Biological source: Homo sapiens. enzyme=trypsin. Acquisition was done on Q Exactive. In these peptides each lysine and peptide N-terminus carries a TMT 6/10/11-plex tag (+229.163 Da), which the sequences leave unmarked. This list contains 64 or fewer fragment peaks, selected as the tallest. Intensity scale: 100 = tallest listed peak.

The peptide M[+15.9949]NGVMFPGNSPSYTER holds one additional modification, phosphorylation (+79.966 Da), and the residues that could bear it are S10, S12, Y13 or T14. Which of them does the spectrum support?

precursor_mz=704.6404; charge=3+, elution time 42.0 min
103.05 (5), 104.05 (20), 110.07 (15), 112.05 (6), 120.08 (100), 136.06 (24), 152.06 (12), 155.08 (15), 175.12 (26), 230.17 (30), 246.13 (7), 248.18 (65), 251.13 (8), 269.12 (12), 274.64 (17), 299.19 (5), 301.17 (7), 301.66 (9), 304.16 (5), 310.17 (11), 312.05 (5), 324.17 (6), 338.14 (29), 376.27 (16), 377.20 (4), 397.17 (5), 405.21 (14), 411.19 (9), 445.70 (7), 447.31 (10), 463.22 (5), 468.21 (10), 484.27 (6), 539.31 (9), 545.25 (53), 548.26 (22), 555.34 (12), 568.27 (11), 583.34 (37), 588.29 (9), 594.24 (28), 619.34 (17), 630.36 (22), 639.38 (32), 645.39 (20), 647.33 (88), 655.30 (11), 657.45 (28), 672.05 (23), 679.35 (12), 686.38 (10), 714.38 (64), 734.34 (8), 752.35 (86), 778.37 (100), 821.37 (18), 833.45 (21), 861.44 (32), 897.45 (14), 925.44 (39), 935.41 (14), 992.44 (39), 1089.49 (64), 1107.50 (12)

y5 at 655.30 and y6 at 752.35 can be matched with the modification on S10, but not with it on S12. Supporting ion data: y4 at 568.27, y5 at 655.30 and y6 at 752.35. Fit: S10, not Y13. What is seen for y3 at 405.21, y4 at 568.27 and y6 at 752.35 fits S10 and does not fit T14. The site is S10, that is, M[+15.9949]NGVMFPGNS[+79.9663]PSYTER.

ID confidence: 99%
Matched peaks:
immonium M	104.05
immonium F	120.08
int. PG	155.08
y1	175.12
tag ion	230.17
int. PGN	269.12
y2	304.16
b1	377.20
y3	405.21
y7-H3PO4 2+	411.19
y8-H3PO4 2+	468.21
b3-CH4SO	484.27
y10-H3PO4 2+	545.25
b3	548.26
y4	568.27
b4-CH4SO	583.34
y10 2+	594.24
a4	619.34
b4	647.33
y5	655.30
b5-CH4SO	714.38
y6-H2O	734.34
y6	752.35
b5	778.37
y7-H3PO4	821.37
b6-CH4SO	861.44
a6	897.45
b6	925.44
y8-H3PO4	935.41
y9-H3PO4	992.44
y10-H3PO4	1089.49